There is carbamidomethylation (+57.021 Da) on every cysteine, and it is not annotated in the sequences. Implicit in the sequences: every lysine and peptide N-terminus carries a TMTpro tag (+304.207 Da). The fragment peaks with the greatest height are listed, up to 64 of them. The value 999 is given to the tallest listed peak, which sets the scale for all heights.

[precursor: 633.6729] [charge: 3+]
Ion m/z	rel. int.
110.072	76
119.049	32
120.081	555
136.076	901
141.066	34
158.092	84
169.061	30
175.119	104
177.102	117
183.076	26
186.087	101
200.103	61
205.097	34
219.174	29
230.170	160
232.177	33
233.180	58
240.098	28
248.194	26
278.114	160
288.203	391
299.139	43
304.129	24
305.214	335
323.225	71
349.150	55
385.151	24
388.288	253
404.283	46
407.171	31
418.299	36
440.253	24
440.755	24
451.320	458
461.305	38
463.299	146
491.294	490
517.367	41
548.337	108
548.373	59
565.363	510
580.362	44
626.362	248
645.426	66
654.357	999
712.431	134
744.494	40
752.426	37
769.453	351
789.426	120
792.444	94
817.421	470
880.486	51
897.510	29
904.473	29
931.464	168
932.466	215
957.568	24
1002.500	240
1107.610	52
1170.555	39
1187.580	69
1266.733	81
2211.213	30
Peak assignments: 120.08 [imm. F]; 136.08 [imm. Y]; 158.09 [NA-CO internal]; 177.10 [GF-CO internal]; 186.09 [NA internal]; 200.10 [AQ internal]; 205.10 [GF internal]; 278.11 [YN internal]; 305.21 [whole tag]; 349.15 [YNA internal]; 451.32 [y1]; 463.30 [a1]; 491.29 [b1]; 548.34 [y2-NH3]; 565.36 [y2]; 626.36 [a2]; 654.36 [b2]; 712.43 [y3]; 752.43 [y4-NH3]; 769.45 [y4]; 789.43 [a3]; 817.42 [b3]; 880.49 [y5-NH3]; 897.51 [y5]; 931.46 [b4]; 1002.50 [b5]; 1170.56 [b7-NH3]; 1187.58 [b7]
Top candidate: WYYNAQGFNK
Probability correct: 99%
Molecular formula: C78[13C]14H129N17[15N]4O22
Theoretical neutral mass: 1897.9972 Da
Precursor mass error: -0.2 ppm
Matched intensity: 75%
Species: Python bivittatus

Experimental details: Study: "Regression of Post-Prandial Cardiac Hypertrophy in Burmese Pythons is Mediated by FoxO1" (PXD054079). This sample is of Python bivittatus origin. Experimental condition: material: heart ventricle tissue; mixed: pooled feeding timepoints (TMT multiplex). The protease here was trypsin. Data acquired on Q Exactive HF-X. Fragments with a clear isotope pattern were recalculated as singly charged ions.